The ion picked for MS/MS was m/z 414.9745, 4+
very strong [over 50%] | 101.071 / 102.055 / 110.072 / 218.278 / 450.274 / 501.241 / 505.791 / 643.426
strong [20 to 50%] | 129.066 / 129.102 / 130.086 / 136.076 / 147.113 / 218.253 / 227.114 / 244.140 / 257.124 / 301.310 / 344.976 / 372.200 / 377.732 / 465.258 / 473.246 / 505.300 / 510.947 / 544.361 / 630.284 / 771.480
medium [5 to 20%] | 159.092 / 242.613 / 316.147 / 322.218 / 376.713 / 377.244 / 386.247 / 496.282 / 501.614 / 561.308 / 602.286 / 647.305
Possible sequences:
1. SRQEEQGAQVQRLK (prob. 0.99)
Precursor error: -0.9 ppm
Bond coverage: 9 of 13
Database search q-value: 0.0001
Precursor neutral mass: 1655.869 Da
Peaks accounted for:
y1 147.113
y4 544.361
y5 643.426
y5++ 322.218
y6 771.480
y6++ 386.247
y8++ 450.274
b2 244.140
b3 372.200
b4 501.241
b5 630.284
y1-H2O 129.102
y1-NH3 130.086
y6-NH3++ 377.732
y9-NH3++ 505.791
b2-NH3 227.114
b4-NH3++ 242.613
a4 473.246
a5 602.286
int(GA) 129.066
int(QGA) 257.124
Imm-Q 101.071
Imm-E 102.055

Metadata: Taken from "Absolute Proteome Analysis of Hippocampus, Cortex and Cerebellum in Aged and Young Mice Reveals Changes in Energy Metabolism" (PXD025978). This one is from Mus musculus. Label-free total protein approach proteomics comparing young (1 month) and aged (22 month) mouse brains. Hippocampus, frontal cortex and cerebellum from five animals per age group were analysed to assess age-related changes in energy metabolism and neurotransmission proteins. Recorded for this sample: strain: C57BL/10J; extract: SDS lysate, MED FASP LysC and trypsin digest. Enzyme used for proteolysis: trypsin. Data were collected with HCD fragmentation on Q Exactive HF.